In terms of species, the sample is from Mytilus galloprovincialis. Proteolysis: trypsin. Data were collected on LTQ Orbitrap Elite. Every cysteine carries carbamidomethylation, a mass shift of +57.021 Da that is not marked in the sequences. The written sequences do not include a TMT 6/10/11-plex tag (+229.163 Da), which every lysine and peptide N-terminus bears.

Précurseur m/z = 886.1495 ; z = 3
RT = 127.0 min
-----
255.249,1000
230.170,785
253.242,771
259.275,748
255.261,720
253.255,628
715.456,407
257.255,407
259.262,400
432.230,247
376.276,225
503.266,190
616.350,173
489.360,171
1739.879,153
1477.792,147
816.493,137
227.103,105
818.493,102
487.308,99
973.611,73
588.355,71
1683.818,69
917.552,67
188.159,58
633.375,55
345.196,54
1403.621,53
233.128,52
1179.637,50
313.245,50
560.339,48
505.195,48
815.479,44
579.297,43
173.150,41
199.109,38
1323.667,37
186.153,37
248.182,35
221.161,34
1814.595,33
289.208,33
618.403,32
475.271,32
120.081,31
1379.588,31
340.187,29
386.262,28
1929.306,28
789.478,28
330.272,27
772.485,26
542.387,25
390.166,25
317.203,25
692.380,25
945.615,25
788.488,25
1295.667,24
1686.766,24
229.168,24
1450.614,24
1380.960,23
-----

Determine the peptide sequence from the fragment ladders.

The uncharged mass of the precursor at m/z 886.1495 (3+) is 2655.427 Da.

y series, read from the C-terminus, beginning at water plus a proton (19.018):
y1 376.276: +357.258 = K(+229.16)
y2 489.360: +113.084 = L/I
y3 618.403: +129.043 = E
y4 715.456: +97.053 = P
y6 917.552: +202.096 = a gap that fits A + M, or T + T (order open)
y8 1179.637: +262.085 = a gap that fits D + F, or M + M (order open)
MH+ exceeds the last y ion by 1476.80, corresponding to a gap (residues unknown)

b ladder as read from the N-terminus, with a proton (1.007) as the base:
b1 317.203: +316.196 = S with the terminal +229.16
b2 432.230: +115.027 = D
b3 503.266: +71.036 = A
b4 616.350: +113.084 = L/I
b5 973.611: +357.261 = K(+229.16)
b? 1477.792: +504.181 = a gap (residues unknown)
b? 1739.879: +262.087 = a gap that fits D + F, or M + M (order open)

That gives SDALK{504.181}{262.087}{202.096}PELK; these steps do not settle the rest. L stands for leucine or isoleucine, which have the same mass.

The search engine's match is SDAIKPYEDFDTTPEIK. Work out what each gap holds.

- PYED: calculated 504.186, observed 504.181
- FD: calculated 262.095, observed 262.087
- TT: calculated 202.095, observed 202.096
The whole peptide comes to 2655.425 Da, against 2655.427 measured.

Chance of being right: 99%
Fragment matches: {"230.170": "whole tag", "715.456": "y4", "432.230": "b2", "376.276": "y1", "503.266": "b3", "616.350": "b4", "489.360": "y2", "1739.879": "b11", "1477.792": "b9", "487.308": "b5²⁺", "973.611": "b5", "588.355": "a4", "917.552": "y6", "1179.637": "y8", "505.195": "internal PYED", "289.208": "a1", "618.403": "y3", "475.271": "a3", "120.081": "imm. F", "340.187": "internal PEI", "542.387": "internal AIK", "390.166": "internal PYE", "317.203": "b1", "945.615": "a5"}